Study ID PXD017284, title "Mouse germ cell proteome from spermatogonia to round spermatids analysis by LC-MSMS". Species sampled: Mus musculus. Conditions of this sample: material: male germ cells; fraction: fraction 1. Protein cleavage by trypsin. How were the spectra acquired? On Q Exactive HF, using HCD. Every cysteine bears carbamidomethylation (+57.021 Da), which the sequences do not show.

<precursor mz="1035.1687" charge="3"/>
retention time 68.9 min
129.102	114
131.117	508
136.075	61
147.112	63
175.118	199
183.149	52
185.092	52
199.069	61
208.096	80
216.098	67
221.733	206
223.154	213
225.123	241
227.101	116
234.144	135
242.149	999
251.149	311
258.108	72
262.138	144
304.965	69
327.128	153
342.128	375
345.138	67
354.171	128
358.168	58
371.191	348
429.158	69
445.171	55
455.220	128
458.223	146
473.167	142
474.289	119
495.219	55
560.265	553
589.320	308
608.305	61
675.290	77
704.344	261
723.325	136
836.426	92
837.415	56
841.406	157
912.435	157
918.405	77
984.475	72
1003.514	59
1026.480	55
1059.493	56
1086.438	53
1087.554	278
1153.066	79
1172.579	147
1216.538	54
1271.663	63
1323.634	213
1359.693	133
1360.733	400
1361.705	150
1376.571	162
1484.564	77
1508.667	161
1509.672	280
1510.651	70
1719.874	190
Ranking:
* LQESPEDMPAGQTPHTIVLFAHN[Deamidated]DLVDK, almost certain, 99%
PTMs: deamidation on N23; Elemental formula: C136H211N35O46S; Mass error: -4.0 ppm; Bonds covered: 17 of 27; Protein match: DNA replication licensing factor MCM4 (Mcm4, P49717); Location: 353-380; Neutral mass: 3102.484 Da
Explained peaks:
- 242.149: b2
- 342.128: PED internal
- 371.191: b3
- 589.320: y5
- 1087.554: y20(2+)
- 704.344: y6
- 225.123: b2-NH3
- 1323.634: y24(2+)
- 1719.874: y15
- 912.435: y8
- 841.406: y7
- 327.128: QES-H2O internal
- 1172.579: y10
- 458.223: b4
- 262.138: y2
- 473.167: PEDM internal
- 455.220: PAGQT internal
- 354.171: b3-NH3
- 474.289: y4
- 227.101: PE internal
- 129.102: y1-H2O
- 1153.066: y21(2+)
- 258.108: QE internal
- 429.158: SPED internal
- 345.138: QES internal
- 147.112: y1
- 1271.663: y11
- 1003.514: y18(2+)
- 358.168: AGQT internal
- 1059.493: y9
- 185.092: SP internal